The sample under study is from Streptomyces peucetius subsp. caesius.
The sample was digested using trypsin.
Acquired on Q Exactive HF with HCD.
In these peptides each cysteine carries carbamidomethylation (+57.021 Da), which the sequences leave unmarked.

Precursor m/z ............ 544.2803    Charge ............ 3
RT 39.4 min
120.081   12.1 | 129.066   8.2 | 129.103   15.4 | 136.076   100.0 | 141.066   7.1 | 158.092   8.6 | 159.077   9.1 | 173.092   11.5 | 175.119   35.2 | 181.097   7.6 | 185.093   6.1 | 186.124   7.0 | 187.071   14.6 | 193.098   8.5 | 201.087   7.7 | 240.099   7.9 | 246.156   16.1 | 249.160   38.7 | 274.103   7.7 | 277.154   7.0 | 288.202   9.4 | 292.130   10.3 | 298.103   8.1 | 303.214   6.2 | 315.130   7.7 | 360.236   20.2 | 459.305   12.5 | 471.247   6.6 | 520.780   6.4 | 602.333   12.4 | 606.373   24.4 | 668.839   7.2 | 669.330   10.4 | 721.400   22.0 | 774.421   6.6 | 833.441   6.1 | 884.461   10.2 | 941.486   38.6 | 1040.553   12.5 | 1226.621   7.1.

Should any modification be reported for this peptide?
Negative.

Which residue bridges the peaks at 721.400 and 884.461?
Subtraction gives 163.061, which matches the residue mass of tyrosine (Y) (163.063).

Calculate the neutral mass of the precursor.
In daltons, 1629.819, from (m/z − 1.00728) × 3.

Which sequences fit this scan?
{"LYQGEVGYDFVGKR": "near certain, 99%"}

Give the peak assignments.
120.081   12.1 immonium F | 129.066   8.2 ? | 129.103   15.4 ? | 136.076   100.0 immonium Y | 141.066   7.1 ? | 158.092   8.6 y1-NH3 | 159.077   9.1 GE-CO internal | 173.092   11.5 ? | 175.119   35.2 y1 | 181.097   7.6 ? | 185.093   6.1 ? | 186.124   7.0 GK internal | 187.071   14.6 GE internal | 193.098   8.5 ? | 201.087   7.7 ? | 240.099   7.9 ? | 246.156   16.1 ? | 249.160   38.7 a2 | 274.103   7.7 ? | 277.154   7.0 b2 | 288.202   9.4 ? | 292.130   10.3 YQ internal | 298.103   8.1 ? | 303.214   6.2 y2 | 315.130   7.7 QGE internal | 360.236   20.2 y3 | 459.305   12.5 y4 | 471.247   6.6 y8²⁺ | 520.780   6.4 y9²⁺ | 602.333   12.4 ? | 606.373   24.4 y5 | 668.839   7.2 y12-H2O²⁺ | 669.330   10.4 y12-NH3²⁺ | 721.400   22.0 y6 | 774.421   6.6 ? | 833.441   6.1 ? | 884.461   10.2 y7 | 941.486   38.6 y8 | 1040.553   12.5 y9 | 1226.621   7.1 y11.